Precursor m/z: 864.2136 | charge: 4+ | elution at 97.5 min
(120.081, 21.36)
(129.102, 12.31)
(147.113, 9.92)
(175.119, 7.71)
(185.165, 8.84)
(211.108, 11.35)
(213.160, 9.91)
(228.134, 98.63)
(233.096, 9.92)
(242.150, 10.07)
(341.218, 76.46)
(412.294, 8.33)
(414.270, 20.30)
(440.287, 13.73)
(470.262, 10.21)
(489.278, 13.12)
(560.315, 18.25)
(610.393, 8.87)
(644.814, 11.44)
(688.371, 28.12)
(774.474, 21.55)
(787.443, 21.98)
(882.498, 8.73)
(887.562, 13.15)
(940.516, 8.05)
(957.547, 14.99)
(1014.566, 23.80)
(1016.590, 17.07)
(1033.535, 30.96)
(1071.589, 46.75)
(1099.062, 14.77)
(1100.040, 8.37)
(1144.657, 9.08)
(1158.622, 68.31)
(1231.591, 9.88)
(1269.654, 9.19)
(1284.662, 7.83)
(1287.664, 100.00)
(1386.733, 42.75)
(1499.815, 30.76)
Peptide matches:
#1 ELMQLEKELVERQPQVDMLQEISNSLLIK	90%
PTMs: none
Molecular formula: C150H257N39O49S2
Precursor mass error: -0.2 ppm
Explained intensity: 14%
Cleavages seen: 7 of 28
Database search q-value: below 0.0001
Protein match: Nesprin-2 (SYNE2, Q8WXH0)
Species: Homo sapiens
Order not fixed by the main ion series: E1-D17, S23-I28
Assigned peaks: 147.11 y1, 774.47 y7, 887.56 y8, 1016.59 y9, 1144.66 y10, 1033.54 b17++, 1099.06 b18++, 129.10 y1-H2O

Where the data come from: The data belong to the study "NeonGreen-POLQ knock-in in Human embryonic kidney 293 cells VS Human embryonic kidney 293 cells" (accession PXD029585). The sample material stems from Homo sapiens. Conditions of this sample: strain: HEK-293T; material: nuclear extract; extract: mNeonGreen-Trap immunoprecipitation. Protease: trypsin. Peptides were fragmented with HCD and the spectra were recorded on Orbitrap Exploris 480.